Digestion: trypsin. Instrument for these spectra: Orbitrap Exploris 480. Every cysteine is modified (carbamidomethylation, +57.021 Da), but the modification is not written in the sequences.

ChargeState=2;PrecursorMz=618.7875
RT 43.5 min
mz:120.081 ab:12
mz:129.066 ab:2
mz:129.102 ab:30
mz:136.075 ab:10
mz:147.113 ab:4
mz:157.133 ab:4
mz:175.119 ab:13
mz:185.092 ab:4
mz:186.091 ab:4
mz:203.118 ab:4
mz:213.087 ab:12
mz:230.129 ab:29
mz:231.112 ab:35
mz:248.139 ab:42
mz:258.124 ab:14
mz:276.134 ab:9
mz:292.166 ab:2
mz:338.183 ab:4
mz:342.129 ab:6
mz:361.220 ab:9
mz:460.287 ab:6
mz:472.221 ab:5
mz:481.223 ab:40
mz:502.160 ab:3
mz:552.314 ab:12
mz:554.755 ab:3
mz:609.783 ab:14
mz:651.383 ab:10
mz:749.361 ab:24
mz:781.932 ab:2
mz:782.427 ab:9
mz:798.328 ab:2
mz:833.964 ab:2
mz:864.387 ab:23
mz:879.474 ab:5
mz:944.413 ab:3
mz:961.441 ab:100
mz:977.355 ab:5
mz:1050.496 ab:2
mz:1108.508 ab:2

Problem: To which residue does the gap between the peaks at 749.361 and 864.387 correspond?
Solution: The spacing of 115.026 matches aspartate (D), whose residue mass is 115.027.

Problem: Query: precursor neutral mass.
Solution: The calculation (m/z − 1.00728) × 2 returns 1235.560 Da.

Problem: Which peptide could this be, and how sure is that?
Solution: QFPDECVSVR, probability 0.99

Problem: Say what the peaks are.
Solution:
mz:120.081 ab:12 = F immonium
mz:129.066 ab:2 = unassigned
mz:129.102 ab:30 = unassigned
mz:136.075 ab:10 = unassigned
mz:147.113 ab:4 = unassigned
mz:157.133 ab:4 = unassigned
mz:175.119 ab:13 = y1
mz:185.092 ab:4 = internal PD-CO
mz:186.091 ab:4 = unassigned
mz:203.118 ab:4 = unassigned
mz:213.087 ab:12 = internal PD
mz:230.129 ab:29 = unassigned
mz:231.112 ab:35 = unassigned
mz:248.139 ab:42 = a2
mz:258.124 ab:14 = b2-H2O
mz:276.134 ab:9 = b2
mz:292.166 ab:2 = unassigned
mz:338.183 ab:4 = unassigned
mz:342.129 ab:6 = internal PDE
mz:361.220 ab:9 = y3
mz:460.287 ab:6 = y4
mz:472.221 ab:5 = y8-H2O^2
mz:481.223 ab:40 = y8^2
mz:502.160 ab:3 = internal PDEC
mz:552.314 ab:12 = unassigned
mz:554.755 ab:3 = y9^2
mz:609.783 ab:14 = precursor-H2O^2
mz:651.383 ab:10 = unassigned
mz:749.361 ab:24 = y6
mz:781.932 ab:2 = unassigned
mz:782.427 ab:9 = unassigned
mz:798.328 ab:2 = unassigned
mz:833.964 ab:2 = unassigned
mz:864.387 ab:23 = y7
mz:879.474 ab:5 = unassigned
mz:944.413 ab:3 = y8-NH3
mz:961.441 ab:100 = y8
mz:977.355 ab:5 = unassigned
mz:1050.496 ab:2 = unassigned
mz:1108.508 ab:2 = y9

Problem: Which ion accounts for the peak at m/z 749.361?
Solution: At m/z 749.361: y6, corresponding to the last 6 residues (ECVSVR), charge 1+.